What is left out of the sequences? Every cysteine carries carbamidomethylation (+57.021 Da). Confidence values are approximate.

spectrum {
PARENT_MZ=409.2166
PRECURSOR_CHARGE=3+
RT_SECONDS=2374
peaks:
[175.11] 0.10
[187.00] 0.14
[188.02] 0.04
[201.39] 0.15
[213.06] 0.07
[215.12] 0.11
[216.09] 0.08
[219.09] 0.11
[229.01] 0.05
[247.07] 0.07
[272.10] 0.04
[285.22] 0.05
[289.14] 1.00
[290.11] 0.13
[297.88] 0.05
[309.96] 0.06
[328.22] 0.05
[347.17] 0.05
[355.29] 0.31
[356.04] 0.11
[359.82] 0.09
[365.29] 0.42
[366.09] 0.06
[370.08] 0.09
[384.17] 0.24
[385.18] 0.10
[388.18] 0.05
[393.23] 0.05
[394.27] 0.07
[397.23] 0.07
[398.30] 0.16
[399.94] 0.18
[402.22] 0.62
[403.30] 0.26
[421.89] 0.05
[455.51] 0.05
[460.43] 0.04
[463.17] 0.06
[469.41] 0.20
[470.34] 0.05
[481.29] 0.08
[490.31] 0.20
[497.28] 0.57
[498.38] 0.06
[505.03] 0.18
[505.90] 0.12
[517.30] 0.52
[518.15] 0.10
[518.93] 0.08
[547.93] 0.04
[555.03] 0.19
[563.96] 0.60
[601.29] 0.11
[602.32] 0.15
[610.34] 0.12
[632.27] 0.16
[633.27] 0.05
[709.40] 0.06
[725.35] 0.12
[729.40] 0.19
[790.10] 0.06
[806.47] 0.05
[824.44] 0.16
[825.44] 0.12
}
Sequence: VFHIPDDLNR
Chance of being right: 0.99
Not ruled out: none in contention
Elemental formula: C55H84N16O16 | Monoisotopic mass: 1224.6251 Da | Error: +2.3 ppm | Explained intensity: 61% | Backbone bonds with an ion: 9 of 9 | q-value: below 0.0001 | From protein: Ferric nitrobindin-like protein (H641_05520, U1GIN8) | Residues: 2-11 | Species: Cutibacterium granulosum | Precursor neutral mass: 1224.628 Da
Fragment ions: 289.14 -> y2, 402.22 -> y3, 563.96 -> y9(2+), 497.28 -> b4, 517.30 -> y4, 365.29 -> y6(2+), 355.29 -> b6(2+), 384.17 -> b3, 469.41 -> b8(2+), 490.31 -> y8(2+), 729.40 -> y6, 632.27 -> y5, 824.44 -> b7 or y7-18, 219.09 -> a2, 175.11 -> y1, 518.15 -> y4 isotope, 481.29 -> y8-18(2+), 247.07 -> b2, 709.40 -> b6, 498.38 -> b4 isotope, 297.88 -> b5(2+), 421.89 -> y7(2+), 633.27 -> y5 isotope, 272.10 -> y2-17

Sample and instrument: This one is from Cutibacterium granulosum DSM 20700. Proteins were proteolysed with trypsin. Precursors were fragmented using CID; instrument: Orbitrap Fusion Lumos. Low-resolution MS/MS; allow 0.5 m/z on fragment masses.